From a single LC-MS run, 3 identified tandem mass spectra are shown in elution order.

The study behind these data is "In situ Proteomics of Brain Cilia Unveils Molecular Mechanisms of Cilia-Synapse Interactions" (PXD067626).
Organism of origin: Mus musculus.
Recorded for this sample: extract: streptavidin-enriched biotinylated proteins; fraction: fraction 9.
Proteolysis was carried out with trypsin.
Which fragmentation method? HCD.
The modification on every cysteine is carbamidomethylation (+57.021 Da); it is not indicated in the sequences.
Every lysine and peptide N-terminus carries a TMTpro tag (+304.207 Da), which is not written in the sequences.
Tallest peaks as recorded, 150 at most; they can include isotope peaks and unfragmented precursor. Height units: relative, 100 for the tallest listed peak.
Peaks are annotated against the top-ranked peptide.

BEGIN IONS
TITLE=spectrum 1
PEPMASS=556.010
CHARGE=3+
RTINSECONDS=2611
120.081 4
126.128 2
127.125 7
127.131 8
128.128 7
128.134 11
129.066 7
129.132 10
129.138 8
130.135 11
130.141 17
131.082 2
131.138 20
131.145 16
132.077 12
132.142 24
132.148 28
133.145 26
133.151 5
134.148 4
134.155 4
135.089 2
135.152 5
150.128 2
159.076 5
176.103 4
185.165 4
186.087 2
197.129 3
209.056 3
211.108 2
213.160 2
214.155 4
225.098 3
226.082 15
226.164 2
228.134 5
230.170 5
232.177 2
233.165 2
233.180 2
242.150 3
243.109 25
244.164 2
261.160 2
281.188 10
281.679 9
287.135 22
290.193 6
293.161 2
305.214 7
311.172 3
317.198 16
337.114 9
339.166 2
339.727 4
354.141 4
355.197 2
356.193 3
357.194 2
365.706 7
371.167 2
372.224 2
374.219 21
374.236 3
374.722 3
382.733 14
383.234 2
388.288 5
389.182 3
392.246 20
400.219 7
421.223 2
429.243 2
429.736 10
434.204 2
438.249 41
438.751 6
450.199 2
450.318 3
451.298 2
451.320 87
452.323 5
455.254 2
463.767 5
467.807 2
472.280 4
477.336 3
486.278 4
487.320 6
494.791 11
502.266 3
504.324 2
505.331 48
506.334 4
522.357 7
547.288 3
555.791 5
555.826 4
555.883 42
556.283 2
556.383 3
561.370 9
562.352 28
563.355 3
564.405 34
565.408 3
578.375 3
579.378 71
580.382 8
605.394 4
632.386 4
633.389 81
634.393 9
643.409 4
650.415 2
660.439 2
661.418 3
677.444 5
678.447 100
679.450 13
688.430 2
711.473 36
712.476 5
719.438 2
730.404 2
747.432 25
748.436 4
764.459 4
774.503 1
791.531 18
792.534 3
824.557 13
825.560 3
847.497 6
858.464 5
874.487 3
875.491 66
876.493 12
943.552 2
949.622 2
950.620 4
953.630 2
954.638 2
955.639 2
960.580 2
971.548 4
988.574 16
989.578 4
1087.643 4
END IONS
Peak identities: 451.320 y1 +K | 226.164 y1²⁺ | 579.378 y2 +Q | 290.193 y2²⁺ | 678.447 y3 +V | 339.727 y3²⁺ | 791.531 y4 +I | 392.246 b1 +S | 505.331 b2 +L | 633.389 b3 +Q | 747.432 b4 +N | 875.491 b5 +Q | 988.574 b6 +I | 1087.643 b7 +V | 561.370 y2-H2O | 562.352 y2-NH3 | 281.679 y2-NH3²⁺ | 660.439 y3-H2O | 661.418 y3-NH3 | 774.503 y4-NH3 | 487.320 b2-H2O | 730.404 b4-NH3 | 858.464 b5-NH3 | 971.548 b6-NH3 | 477.336 a2 | 605.394 a3 | 719.438 a4 | 847.497 a5 | 960.580 a6 | 185.165 IV-CO internal | 213.160 IV internal | 214.155 LQ-CO internal | 228.134 VQ internal | 242.150 LQ internal | 243.109 QN internal | 356.193 LQN internal | 371.167 QNQ internal | 305.214 whole tag | 126.128 reporter | 127.125 reporter | 127.131 reporter | 128.128 reporter | 128.134 reporter | 129.132 reporter | 129.138 reporter | 130.135 reporter | 130.141 reporter | 131.138 reporter | 131.145 reporter | 132.142 reporter | 132.148 reporter | 133.145 reporter | 133.151 reporter | 134.148 reporter | 134.155 reporter | 135.152 reporter | 452.323 y1+i | 506.334 b2+i | 563.355 y2-NH3+i | 580.382 y2+i | 634.393 b3+i | 679.450 y3+i | 748.436 b4+i | 792.534 y4+i | 876.493 b5+i | 989.578 b6+i
Sequence: SLQNQIVQK
Estimated confidence: 0.99
Not ruled out: none found
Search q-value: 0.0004

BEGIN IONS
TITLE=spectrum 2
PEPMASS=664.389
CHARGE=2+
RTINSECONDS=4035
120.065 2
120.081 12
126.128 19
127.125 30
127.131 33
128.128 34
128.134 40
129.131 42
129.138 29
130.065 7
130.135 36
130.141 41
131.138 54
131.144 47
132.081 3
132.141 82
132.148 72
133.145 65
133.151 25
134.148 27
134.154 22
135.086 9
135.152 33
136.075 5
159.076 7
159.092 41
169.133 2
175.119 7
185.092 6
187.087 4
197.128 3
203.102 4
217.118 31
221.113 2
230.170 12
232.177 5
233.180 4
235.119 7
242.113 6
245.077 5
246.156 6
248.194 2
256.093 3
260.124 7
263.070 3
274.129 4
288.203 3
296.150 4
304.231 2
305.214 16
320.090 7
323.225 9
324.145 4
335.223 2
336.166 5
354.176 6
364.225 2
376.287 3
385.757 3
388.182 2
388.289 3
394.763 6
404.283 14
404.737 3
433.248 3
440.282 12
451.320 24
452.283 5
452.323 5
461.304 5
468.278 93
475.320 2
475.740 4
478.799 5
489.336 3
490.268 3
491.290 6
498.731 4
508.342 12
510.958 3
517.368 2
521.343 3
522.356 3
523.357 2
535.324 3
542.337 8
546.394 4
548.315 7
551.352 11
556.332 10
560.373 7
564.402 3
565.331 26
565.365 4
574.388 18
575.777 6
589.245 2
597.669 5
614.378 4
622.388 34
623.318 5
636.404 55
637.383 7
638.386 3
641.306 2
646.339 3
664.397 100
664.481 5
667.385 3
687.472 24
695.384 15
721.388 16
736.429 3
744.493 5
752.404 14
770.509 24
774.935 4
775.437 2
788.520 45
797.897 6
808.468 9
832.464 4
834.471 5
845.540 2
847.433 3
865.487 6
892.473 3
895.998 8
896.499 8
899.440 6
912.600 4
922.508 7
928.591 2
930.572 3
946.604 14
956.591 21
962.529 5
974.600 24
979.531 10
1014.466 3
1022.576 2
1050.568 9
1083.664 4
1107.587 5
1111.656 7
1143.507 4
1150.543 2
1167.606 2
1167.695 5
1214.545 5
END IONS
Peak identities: 120.065 y1 +T | 217.118 y2 +P | 354.176 y3 +H | 641.306 y5 +TW | 404.283 b1 +V | 461.304 b2 +G | 574.388 b3 +I | 687.472 b4 +I | 788.520 b5 +T | 974.600 b6 +W | 1111.656 b7 +H | 556.332 b7²⁺ | 336.166 y3-H2O | 770.509 b5-H2O | 956.591 b6-H2O | 376.287 a1 | 546.394 a3 | 946.604 a6 | 1083.664 a7 | 159.092 imm. W | 305.214 whole tag | 126.128 reporter | 127.125 reporter | 127.131 reporter | 128.128 reporter | 128.134 reporter | 129.131 reporter | 129.138 reporter | 130.135 reporter | 130.141 reporter | 131.138 reporter | 131.144 reporter | 132.141 reporter | 132.148 reporter | 133.145 reporter | 133.151 reporter | 134.148 reporter | 134.154 reporter | 135.152 reporter
Sequence: VGIITWHPT
Estimated confidence: 0.99
Not ruled out: none found
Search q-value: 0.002

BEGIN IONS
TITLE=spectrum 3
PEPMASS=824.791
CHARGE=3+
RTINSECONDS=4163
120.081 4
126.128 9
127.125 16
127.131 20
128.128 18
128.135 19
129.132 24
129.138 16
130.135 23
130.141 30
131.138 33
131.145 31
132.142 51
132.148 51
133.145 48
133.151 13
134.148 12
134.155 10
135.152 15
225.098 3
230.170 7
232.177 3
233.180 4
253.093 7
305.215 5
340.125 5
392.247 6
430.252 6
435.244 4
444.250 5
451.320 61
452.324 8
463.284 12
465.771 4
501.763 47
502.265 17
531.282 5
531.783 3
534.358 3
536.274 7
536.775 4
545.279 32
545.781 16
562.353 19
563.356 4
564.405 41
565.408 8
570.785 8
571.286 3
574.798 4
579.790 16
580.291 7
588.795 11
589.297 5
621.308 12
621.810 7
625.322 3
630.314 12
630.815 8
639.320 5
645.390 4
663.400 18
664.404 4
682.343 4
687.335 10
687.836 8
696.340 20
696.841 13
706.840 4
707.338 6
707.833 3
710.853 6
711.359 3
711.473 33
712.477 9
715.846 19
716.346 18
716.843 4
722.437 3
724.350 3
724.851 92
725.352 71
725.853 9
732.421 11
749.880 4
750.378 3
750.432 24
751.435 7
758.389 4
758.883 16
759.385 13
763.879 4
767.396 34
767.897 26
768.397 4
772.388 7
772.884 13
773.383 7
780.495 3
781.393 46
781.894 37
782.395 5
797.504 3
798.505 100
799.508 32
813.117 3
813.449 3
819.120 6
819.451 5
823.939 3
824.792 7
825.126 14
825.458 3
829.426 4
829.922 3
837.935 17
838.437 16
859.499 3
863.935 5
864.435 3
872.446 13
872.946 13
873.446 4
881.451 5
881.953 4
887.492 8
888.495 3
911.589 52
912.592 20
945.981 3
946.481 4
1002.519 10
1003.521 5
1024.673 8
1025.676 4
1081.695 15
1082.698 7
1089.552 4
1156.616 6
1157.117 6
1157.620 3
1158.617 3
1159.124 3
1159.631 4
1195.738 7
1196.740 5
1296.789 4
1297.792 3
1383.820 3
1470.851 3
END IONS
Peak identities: 451.320 y1 +K | 564.405 y2 +I | 711.473 y3 +F | 798.505 y4 +S | 911.589 y5 +I | 1024.673 y6 +L | 1081.695 y7 +G | 1195.738 y8 +N | 1296.789 y9 +T | 1383.820 y10 +S | 1470.851 y11 +S | 392.247 b1 +S | 463.284 b2 +A | 562.353 b3 +V | 663.400 b4 +T | 750.432 b5 +S | 887.492 b6 +H | 444.250 b6²⁺ | 1002.519 b7 +D | 501.763 b7²⁺ | 1089.552 b8 +S | 545.279 b8²⁺ | 588.795 b9²⁺ +S | 639.320 b10²⁺ +T | 696.340 b11²⁺ +N | 724.851 b12²⁺ +G | 781.393 b13²⁺ +L | 837.935 b14²⁺ +I | 881.451 b15²⁺ +S | 780.495 y4-H2O | 645.390 b4-H2O | 732.421 b5-H2O | 435.244 b6-H2O²⁺ | 536.274 b8-H2O²⁺ | 579.790 b9-H2O²⁺ | 630.314 b10-H2O²⁺ | 687.335 b11-H2O²⁺ | 715.846 b12-H2O²⁺ | 772.388 b13-H2O²⁺ | 772.884 b13-NH3²⁺ | 829.426 b14-NH3²⁺ | 872.446 b15-H2O²⁺ | 945.981 b16-H2O²⁺ | 534.358 a3 | 722.437 a5 | 859.499 a6 | 819.120 precursor-NH3³⁺ | 824.792 precursor³⁺ | 225.098 SH internal | 253.093 HD internal | 340.125 SHD internal | 120.081 imm. F | 305.215 whole tag | 126.128 reporter | 127.125 reporter | 127.131 reporter | 128.128 reporter | 128.135 reporter | 129.132 reporter | 129.138 reporter | 130.135 reporter | 130.141 reporter | 131.138 reporter | 131.145 reporter | 132.142 reporter | 132.148 reporter | 133.145 reporter | 133.151 reporter | 134.148 reporter | 134.155 reporter | 135.152 reporter | 452.324 y1+i | 502.265 b7²⁺+i | 536.775 b8-H2O²⁺+i | 545.781 b8²⁺+i | 563.356 b3+i | 565.408 y2+i | 580.291 b9-H2O²⁺+i | 589.297 b9²⁺+i | 630.815 b10-H2O²⁺+i | 664.404 b4+i | 687.836 b11-H2O²⁺+i | 696.841 b11²⁺+i | 712.477 y3+i | 716.346 b12-H2O²⁺+i | 716.843 b12-H2O²⁺+2i | 725.352 b12²⁺+i | 725.853 b12²⁺+2i | 751.435 b5+i | 773.383 b13-NH3²⁺+i | 781.894 b13²⁺+i | 782.395 b13²⁺+2i | 799.508 y4+i | 819.451 precursor-NH3³⁺+i | 825.126 precursor³⁺+i | 825.458 precursor³⁺+2i | 829.922 b14-NH3²⁺+i | 838.437 b14²⁺+i | 872.946 b15-H2O²⁺+i | 873.446 b15-H2O²⁺+2i | 881.953 b15²⁺+i | 888.495 b6+i | 912.592 y5+i | 946.481 b16-H2O²⁺+i | 1003.521 b7+i | 1025.676 y6+i | 1082.698 y7+i | 1196.740 y8+i | 1297.792 y9+i
Sequence: SAVTSHDSSTNGLISFIK
Estimated confidence: 0.99
Not ruled out: none found
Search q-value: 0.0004